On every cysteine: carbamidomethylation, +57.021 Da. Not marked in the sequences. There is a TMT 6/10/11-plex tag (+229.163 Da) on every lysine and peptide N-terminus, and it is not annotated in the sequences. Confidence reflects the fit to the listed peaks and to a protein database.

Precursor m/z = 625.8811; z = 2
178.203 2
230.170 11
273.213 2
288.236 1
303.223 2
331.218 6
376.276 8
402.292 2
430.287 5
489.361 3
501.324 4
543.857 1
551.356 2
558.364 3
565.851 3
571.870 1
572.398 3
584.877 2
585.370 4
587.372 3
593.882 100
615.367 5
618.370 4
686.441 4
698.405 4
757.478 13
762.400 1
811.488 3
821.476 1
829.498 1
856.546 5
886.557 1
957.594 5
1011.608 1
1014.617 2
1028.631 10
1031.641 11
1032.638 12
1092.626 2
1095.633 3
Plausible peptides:
1) TVANM[+15.9949]IK (confidence 90%)
Modifications: oxidation on M5
Chemical formula: C49[13C]8H101N11[15N]2O15S
Mass error: +0.5 ppm
Explained intensity: 71%
From protein: S-phase kinase-associated protein 1 (Skp1, Q9WTX5)
Position in protein: 122-128
Species: Mus musculus
Neutral mass: 1249.748 Da
Residues whose order the peaks leave open: none
Labelled peaks:
230.170 → tag ion
303.223 → a1
331.218 → b1
376.276 → y1
402.292 → a2
430.287 → b2
489.361 → y2
501.324 → b3
572.398 → y3-CH4SO
587.372 → a4
593.882 → parent-CH4SO++
615.367 → b4
686.441 → y4-CH4SO
698.405 → b5-CH4SO
757.478 → y5-CH4SO
762.400 → b5
811.488 → b6-CH4SO
821.476 → y5
856.546 → y6-CH4SO

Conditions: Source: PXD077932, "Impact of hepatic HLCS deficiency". Source organism: Mus musculus. Sample conditions: run type: fraction series; material: liver; genotype: Hlcs floxed; time: 24 h fasted; tmt mix: eGFP-injected control and iCre-injected Hlcs liver knockout; fraction: 6. The proteins had been digested by trypsin. Mass spectrometer Orbitrap Fusion Lumos, fragmentation HCD.